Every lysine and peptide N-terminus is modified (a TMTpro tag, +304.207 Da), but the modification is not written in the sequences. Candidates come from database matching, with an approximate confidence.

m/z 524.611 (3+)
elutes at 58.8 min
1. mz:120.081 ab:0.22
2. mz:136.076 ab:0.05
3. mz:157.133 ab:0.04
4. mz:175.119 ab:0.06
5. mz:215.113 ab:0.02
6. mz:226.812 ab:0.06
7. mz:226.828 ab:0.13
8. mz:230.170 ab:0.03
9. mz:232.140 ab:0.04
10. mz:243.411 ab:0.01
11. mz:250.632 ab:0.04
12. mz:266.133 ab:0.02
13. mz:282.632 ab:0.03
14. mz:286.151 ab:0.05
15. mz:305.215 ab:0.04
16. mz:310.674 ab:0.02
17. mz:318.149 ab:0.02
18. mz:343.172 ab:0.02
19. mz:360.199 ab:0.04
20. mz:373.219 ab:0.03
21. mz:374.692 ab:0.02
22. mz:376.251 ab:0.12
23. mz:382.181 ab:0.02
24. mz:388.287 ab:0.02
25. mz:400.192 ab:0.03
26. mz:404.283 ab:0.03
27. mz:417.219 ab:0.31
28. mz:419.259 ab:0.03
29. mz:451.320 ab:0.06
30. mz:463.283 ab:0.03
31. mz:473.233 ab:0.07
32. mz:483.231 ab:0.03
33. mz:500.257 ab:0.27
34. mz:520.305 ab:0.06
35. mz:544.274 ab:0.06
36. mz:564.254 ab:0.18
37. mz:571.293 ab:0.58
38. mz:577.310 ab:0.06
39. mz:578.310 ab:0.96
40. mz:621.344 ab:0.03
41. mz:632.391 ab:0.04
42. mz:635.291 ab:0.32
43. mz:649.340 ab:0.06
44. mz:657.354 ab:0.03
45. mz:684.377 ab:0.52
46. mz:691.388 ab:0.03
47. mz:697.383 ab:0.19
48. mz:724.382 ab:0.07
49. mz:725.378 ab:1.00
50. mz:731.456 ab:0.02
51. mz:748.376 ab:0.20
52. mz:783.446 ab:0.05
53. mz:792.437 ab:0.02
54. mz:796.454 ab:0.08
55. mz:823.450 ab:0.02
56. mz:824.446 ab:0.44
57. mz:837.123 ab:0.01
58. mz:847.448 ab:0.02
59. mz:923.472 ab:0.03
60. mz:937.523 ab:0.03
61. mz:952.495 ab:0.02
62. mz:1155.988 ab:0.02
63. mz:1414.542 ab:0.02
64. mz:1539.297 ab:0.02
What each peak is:
175.12 → y1
232.14 → y2
360.20 → y3
417.22 → y4
564.25 → y5
282.63 → y5(2+)
635.29 → y6
318.15 → y6(2+)
748.38 → y7
374.69 → y7(2+)
847.45 → y8
376.25 → b1
463.28 → b2
578.31 → b3
725.38 → b4
824.45 → b5
937.52 → b6
215.11 → y2-17
343.17 → y3-17
400.19 → y4-17
500.26 → y5-64
250.63 → y5-64(2+)
571.29 → y6-64
286.15 → y6-64(2+)
684.38 → y7-64
783.45 → y8-64
697.38 → a4
796.45 → a5
120.08 → immonium F
305.22 → whole tag
Peptide: ASDFVLAM[+15.9949]GQGR, firm, 99%
Monoisotopic mass: 1570.8098 Da; Cleavages seen: 11 of 11; Measured neutral mass: 1570.811 Da; Order not shown by the fragments: none

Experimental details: Digestion was done with trypsin. MS used: Orbitrap Fusion Lumos.